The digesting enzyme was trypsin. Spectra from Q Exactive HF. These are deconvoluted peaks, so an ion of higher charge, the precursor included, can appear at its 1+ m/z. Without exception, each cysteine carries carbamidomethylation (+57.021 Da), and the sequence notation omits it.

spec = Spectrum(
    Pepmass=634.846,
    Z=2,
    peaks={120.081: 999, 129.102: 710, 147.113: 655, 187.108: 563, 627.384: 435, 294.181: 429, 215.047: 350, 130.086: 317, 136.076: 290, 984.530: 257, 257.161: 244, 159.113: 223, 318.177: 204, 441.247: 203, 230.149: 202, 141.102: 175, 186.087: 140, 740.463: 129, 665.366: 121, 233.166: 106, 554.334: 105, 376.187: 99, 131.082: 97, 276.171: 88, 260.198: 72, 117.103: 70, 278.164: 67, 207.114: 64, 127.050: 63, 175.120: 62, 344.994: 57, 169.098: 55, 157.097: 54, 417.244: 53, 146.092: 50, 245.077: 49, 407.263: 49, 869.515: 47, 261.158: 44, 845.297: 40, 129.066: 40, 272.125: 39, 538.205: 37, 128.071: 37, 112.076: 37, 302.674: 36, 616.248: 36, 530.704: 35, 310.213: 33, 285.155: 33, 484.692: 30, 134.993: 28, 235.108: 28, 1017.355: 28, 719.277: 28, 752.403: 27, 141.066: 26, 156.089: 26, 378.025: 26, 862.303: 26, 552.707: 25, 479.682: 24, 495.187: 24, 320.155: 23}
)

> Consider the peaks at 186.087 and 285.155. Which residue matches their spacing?
The distance between the peaks is 99.068, which fits the residue mass of valine (V), 99.068.

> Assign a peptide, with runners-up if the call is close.
1. AGGVDELPLVGNK: almost certain

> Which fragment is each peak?
129.10: y1-H2O
147.11: y1
627.38: y6
130.09: y1-NH3
984.53: y9
257.16: a4
318.18: y3
186.09: b3
740.46: y7
417.24: y4
869.52: y8
261.16: y2
129.07: b2
272.13: int. GVD
310.21: int. PLV
285.16: b4

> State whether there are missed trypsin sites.
None were missed.

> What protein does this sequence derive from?
2-Cys peroxiredoxin BAS1, chloroplastic (LOC100823900, I1IAA5), residues 60 to 72.